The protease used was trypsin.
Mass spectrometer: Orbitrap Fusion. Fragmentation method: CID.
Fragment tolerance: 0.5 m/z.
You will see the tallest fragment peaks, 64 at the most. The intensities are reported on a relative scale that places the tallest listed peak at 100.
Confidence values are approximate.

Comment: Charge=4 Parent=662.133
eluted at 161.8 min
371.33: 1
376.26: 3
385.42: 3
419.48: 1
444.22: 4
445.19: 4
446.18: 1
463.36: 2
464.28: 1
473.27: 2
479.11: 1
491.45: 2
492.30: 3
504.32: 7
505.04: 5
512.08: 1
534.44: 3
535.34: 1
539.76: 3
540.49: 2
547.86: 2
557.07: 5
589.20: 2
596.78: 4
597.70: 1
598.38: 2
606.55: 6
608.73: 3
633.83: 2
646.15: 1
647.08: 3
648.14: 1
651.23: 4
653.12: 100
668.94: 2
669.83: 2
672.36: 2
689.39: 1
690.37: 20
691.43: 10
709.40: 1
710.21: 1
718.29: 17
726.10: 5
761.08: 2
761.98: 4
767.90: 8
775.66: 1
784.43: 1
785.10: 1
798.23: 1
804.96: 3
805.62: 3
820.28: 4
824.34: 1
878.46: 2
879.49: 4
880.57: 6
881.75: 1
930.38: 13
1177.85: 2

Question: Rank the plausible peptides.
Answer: [TMT6plex]-YVPTPPDIVQDLAGLINHPK[TMT6plex]
Confidence: 99%
Other possibilities: none

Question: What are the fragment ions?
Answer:
376.26: y1
492.30: b2
504.32: y7^2
653.12: y16^3
672.36: b4-H2O
690.37: b4
691.43: b4 M+1
718.29: y11^2
930.38: y15^2